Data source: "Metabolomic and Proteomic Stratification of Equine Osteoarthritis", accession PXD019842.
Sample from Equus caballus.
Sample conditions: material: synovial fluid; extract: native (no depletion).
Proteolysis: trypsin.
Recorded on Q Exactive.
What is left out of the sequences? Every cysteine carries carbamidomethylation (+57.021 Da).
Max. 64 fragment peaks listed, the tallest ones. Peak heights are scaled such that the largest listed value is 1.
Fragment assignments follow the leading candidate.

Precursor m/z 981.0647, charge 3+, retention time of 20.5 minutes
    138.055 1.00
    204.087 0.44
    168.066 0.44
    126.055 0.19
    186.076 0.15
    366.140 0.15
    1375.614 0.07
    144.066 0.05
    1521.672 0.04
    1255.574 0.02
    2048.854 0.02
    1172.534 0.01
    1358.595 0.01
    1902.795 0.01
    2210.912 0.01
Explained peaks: nothing assigned
Peptide call: no confident match
Measured neutral mass: 2940.172 Da